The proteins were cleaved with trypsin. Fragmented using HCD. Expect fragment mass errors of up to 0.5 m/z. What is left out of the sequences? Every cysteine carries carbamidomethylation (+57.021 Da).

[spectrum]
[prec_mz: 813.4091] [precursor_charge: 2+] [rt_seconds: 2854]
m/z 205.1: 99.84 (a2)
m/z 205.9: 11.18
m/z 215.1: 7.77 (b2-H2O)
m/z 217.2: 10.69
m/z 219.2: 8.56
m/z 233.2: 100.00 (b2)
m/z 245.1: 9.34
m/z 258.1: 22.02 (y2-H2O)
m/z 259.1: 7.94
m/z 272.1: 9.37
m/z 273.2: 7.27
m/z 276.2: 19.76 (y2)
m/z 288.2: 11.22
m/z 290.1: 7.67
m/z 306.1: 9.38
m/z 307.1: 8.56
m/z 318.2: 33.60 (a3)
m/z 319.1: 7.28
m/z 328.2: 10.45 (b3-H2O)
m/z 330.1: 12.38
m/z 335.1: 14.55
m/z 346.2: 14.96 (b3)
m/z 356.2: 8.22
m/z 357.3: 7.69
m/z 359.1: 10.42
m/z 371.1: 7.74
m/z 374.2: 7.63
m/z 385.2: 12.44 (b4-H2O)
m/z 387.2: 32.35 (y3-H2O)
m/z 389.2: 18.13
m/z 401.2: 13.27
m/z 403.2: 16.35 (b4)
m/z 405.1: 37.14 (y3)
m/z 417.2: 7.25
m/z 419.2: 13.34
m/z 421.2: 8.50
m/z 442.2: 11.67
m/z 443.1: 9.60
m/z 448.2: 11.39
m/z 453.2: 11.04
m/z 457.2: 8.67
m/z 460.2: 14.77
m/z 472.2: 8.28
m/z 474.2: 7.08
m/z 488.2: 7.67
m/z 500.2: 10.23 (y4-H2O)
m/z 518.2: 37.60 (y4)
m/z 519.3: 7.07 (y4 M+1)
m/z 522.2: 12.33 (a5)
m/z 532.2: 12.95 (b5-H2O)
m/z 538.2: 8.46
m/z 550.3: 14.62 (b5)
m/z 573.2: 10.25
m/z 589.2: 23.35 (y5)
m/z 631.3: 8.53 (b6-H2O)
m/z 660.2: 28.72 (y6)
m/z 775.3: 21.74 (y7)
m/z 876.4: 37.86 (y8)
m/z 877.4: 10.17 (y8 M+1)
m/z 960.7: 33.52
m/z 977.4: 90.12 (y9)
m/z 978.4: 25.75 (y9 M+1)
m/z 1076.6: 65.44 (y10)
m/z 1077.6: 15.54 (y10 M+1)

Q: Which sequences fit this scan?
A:
1. TMLGFVTTDAAIEEK: confident, 99%

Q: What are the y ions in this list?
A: y2, y3, y4, y5, y6, y7, y8, y9 and y10.